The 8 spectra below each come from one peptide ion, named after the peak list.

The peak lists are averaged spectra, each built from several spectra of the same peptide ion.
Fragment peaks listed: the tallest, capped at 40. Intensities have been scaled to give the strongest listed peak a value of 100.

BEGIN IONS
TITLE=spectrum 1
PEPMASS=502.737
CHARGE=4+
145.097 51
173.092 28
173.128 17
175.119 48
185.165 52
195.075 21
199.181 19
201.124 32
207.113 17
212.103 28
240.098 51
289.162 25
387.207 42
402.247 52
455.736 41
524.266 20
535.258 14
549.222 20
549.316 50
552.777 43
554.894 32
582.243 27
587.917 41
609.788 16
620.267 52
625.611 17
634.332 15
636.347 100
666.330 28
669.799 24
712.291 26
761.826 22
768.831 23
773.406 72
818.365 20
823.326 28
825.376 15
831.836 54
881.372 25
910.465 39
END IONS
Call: EQCDLLVCGHHHSFINR
Probability: 99%
Source protein: Universal stress protein D (uspD, P0AAB8)
Explained peaks: {"y1": 175.12, "y2": 289.16, "y3": 402.25, "y4": 549.32, "y5": 636.35, "y6": 773.41, "y6^2": 387.21, "y7": 910.47, "y7^2": 455.74, "y8^2": 524.27, "y9^2": 552.78, "b2-H2O": 240.10}

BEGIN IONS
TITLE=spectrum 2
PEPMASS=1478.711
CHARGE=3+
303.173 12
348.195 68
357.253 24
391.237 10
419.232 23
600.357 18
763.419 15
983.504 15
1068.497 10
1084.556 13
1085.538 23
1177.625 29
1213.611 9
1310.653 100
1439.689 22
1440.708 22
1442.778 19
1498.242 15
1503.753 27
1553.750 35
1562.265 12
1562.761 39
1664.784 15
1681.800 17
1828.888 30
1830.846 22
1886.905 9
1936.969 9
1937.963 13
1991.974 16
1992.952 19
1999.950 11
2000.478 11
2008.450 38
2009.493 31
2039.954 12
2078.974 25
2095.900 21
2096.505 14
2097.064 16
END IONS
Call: YAIAPAFTWRPDDKTNFTFLSYFQNEPETGYYGWLPK
Probability: 90%
Source protein: Ferrichrome outer membrane transporter/phage receptor (fhuA, P06971)
Explained peaks: {"y3": 357.25, "y5": 600.36, "y6": 763.42, "y8": 983.50, "y9": 1084.56, "y10": 1213.61, "y11": 1310.65, "y12": 1439.69, "y13": 1553.75, "y14": 1681.80, "y15": 1828.89, "y17": 2078.97, "y33^2": 2008.45, "b3": 348.20, "b4": 419.23, "b10": 1177.63, "b25^2": 1498.24, "b26^2": 1562.76, "y14-NH3": 1664.78, "y33-NH3^2": 1999.95, "a4": 391.24, "y12 M+1": 1440.71, "y33-NH3^2 M+1": 2000.48}

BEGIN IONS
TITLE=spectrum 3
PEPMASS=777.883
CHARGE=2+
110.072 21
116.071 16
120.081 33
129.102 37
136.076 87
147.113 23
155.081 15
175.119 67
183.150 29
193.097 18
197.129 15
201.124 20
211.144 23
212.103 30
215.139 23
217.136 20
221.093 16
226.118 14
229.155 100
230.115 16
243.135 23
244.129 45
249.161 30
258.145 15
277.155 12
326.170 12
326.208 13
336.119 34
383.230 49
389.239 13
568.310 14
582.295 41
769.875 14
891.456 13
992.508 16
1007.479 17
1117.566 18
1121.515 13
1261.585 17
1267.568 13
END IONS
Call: YLDRFMMFYIR
Probability: 99%
Source protein: Nitrite reductase (NADH) large subunit (nirB, P08201)
Explained peaks: {"y1": 175.12, "y7": 1007.48, "y8^2": 582.30, "b2": 277.16, "b9": 1267.57, "y9-NH3": 1261.59, "a2": 249.16, "imm(F)": 120.08, "imm(Y)": 136.08}

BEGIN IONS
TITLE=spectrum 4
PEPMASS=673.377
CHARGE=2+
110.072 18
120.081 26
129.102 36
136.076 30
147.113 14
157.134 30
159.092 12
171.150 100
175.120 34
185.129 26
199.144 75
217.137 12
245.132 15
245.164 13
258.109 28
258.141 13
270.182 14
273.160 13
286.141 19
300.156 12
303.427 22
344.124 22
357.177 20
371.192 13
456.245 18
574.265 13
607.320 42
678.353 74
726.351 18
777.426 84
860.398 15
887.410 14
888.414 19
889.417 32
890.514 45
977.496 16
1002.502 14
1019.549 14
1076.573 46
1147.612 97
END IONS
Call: VVAGEIVAGEFVR
Probability: 99%
Explained peaks: {"y1": 175.12, "y5": 607.32, "y6": 678.35, "y7": 777.43, "y8": 890.51, "y9": 1019.55, "y10": 1076.57, "y11": 1147.61, "b2": 199.14, "b3": 270.18, "b5": 456.25, "a2": 171.15, "AGE internal": 258.11, "GEI internal": 300.16, "VAGE internal": 357.18, "AGEI internal": 371.19, "imm(F)": 120.08}

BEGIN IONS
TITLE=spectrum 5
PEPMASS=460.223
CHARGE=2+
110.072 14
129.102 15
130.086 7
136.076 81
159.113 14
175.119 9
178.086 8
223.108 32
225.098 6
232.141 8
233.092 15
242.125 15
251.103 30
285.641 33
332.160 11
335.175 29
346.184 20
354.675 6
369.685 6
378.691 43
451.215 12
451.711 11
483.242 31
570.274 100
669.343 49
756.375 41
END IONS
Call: YSVSHNGR
Probability: 99%
Source protein: Colicin I receptor (cirA, P17315)
Explained peaks: {"y1": 175.12, "y2": 232.14, "y3": 346.18, "y4": 483.24, "y4^2": 242.13, "y5": 570.27, "y5^2": 285.64, "y6": 669.34, "y6^2": 335.18, "y7": 756.38, "y7^2": 378.69, "b2": 251.10, "y7-H2O^2": 369.69, "b2-H2O": 233.09, "b3-H2O": 332.16, "a2": 223.11, "prec-H2O^2": 451.22, "prec-NH3^2": 451.71, "SH internal": 225.10, "imm(H)": 110.07, "imm(Y)": 136.08}

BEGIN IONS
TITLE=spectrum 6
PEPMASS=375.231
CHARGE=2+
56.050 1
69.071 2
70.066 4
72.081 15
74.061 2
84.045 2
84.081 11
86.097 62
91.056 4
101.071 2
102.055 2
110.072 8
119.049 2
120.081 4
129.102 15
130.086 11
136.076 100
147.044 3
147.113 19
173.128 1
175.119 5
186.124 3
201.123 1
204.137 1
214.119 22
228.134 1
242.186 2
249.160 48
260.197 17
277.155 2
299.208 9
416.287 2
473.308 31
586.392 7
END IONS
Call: YIGGVIK
Probability: 99%
Source protein: Glutamine synthetase (glnA, P0A9C5)
Explained peaks: {"y1": 147.11, "y2": 260.20, "y4": 416.29, "y5": 473.31, "y6": 586.39, "b2": 277.16, "y1-H2O": 129.10, "y1-NH3": 130.09, "y2-H2O": 242.19, "a2": 249.16, "GGV internal": 214.12, "IGG internal": 228.13, "imm(V)": 72.08, "imm(K-NH3)": 84.08, "imm(L/I)": 86.10, "imm(Y)": 136.08}

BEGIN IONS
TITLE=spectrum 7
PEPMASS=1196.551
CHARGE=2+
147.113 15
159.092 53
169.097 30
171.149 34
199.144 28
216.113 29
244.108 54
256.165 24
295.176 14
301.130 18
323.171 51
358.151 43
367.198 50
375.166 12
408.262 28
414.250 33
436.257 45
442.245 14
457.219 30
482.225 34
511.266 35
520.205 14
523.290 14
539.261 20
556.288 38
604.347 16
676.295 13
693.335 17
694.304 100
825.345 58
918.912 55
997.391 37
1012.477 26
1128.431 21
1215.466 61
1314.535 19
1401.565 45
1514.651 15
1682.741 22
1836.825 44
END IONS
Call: VVGWNPGPALSVSMGDMPDDGYK
Probability: 99%
Explained peaks: {"y1": 147.11, "y3": 367.20, "y4": 482.23, "y6": 694.30, "y7": 825.35, "y9": 997.39, "y10": 1128.43, "y11": 1215.47, "y12": 1314.54, "y13": 1401.57, "y14": 1514.65, "y16": 1682.74, "y18": 1836.83, "y18^2": 918.91, "b2": 199.14, "b3": 256.17, "b4": 442.25, "b5": 556.29, "y6-H2O": 676.30, "b5-NH3": 539.26, "b7-NH3": 693.34, "a2": 171.15, "a4": 414.25, "PA internal": 169.10, "GW-CO internal": 216.11, "GW internal": 244.11, "WN internal": 301.13, "PGPA internal": 323.17, "GWN internal": 358.15, "VSMG internal": 375.17, "PGPAL internal": 436.26, "VGWN internal": 457.22, "PGPALS internal": 523.29, "imm(W)": 159.09}

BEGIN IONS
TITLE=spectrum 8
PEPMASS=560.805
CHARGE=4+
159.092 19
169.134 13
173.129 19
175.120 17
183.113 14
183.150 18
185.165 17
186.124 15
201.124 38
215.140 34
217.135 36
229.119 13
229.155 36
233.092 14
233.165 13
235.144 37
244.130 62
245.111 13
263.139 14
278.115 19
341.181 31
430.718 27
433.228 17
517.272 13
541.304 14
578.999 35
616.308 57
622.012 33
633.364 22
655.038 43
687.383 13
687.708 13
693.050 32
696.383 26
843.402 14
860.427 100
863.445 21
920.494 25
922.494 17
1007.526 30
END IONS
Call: YNVELIRAPEGFFYLRPR
Probability: 90%
Source protein: Chromosome partition protein MukE (mukE, P22524)
Explained peaks: {"y1": 175.12, "y13^3": 541.30, "y14^3": 579.00, "y15^3": 622.01, "y16^3": 655.04, "y17^3": 693.05, "b2": 278.12}

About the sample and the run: Source organism: Escherichia coli. Fragmentation mode: HCD.